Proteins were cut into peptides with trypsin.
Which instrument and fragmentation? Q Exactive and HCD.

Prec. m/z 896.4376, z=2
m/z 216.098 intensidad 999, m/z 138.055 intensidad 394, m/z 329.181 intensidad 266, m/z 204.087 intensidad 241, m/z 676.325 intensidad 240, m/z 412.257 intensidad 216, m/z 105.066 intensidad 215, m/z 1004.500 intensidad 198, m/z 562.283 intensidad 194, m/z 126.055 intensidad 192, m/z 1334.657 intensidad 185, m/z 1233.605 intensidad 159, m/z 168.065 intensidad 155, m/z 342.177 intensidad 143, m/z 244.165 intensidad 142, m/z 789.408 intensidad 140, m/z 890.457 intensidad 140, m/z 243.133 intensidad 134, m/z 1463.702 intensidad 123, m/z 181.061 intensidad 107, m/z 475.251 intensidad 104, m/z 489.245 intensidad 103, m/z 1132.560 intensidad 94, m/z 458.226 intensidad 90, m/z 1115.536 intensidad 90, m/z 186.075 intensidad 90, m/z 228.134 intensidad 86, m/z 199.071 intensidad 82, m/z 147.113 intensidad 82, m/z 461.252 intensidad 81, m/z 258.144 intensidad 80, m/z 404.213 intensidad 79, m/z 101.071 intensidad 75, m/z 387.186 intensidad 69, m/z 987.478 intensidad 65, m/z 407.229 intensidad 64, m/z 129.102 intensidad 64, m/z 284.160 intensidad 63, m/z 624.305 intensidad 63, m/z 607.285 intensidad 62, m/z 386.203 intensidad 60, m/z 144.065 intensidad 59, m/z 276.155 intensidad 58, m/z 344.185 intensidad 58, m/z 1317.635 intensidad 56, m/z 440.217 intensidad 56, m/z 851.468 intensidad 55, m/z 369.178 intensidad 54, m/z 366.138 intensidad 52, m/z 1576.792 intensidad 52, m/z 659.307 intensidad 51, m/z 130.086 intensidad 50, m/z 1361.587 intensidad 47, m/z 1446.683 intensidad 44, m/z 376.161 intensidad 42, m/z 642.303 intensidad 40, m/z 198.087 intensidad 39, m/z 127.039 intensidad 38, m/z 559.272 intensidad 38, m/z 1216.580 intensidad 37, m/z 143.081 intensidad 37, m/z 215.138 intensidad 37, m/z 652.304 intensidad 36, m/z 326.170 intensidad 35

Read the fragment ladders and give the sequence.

A precursor at m/z 896.4376 with charge 2+ means a neutral mass of 1790.861 Da.

y series, C-terminal end first, starting from the mass of water plus a proton (19.018):
y1 147.113: +128.095 = K
y2 276.155: +129.042 = E
y3 404.213: +128.058 = Q
y4 475.251: +71.038 = A
y5 562.283: +87.032 = S
y6 676.325: +114.042 = N
y7 789.408: +113.083 = L/I
y8 890.457: +101.049 = T
y9 1004.500: +114.043 = N
y10 1132.560: +128.060 = Q
y11 1233.605: +101.045 = T
y12 1334.657: +101.052 = T
y13 1463.702: +129.045 = E
y14 1576.792: +113.090 = L/I
Step from the last y ion to MH+: 215.08 = a mass that would fit N + T, or Q + S

b series, N-terminal end first, starting from the mass of a proton (1.007):
b2 216.098: +215.091 = a mass that would fit N + T, or Q + S
b3 329.181: +113.083 = L/I
b4 458.226: +129.045 = E
b5 559.272: +101.046 = T
b ion 1317.635: +758.363 = unidentified residues

So far the sequence reads [215.091]LETTQNTLNSAQEK, with masses in place of the unread parts. Each L may be isoleucine.

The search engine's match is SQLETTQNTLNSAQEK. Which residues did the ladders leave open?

- SQ: calculated 215.091, observed 215.091
Total: 1790.865 Da calculated, 1790.861 Da from the precursor.

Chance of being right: 0.99
Annotation:
101.071	imm(Q)
129.102	y1-H2O
130.086	y1-NH3
147.113	y1
198.087	b2-H2O
199.071	b2-NH3
215.138	int TL
216.098	b2
228.134	int LN
243.133	int LE
258.144	y2-H2O
276.155	y2
329.181	b3
386.203	y3-H2O
387.186	y3-NH3
404.213	y3
440.217	b4-H2O
458.226	b4
475.251	y4
559.272	b5
562.283	y5
642.303	b6-H2O
676.325	y6
789.408	y7
890.457	y8
987.478	y9-NH3
1004.500	y9
1115.536	y10-NH3
1132.560	y10
1216.580	y11-NH3
1233.605	y11
1317.635	b12
1334.657	y12
1446.683	y13-NH3
1463.702	y13
1576.792	y14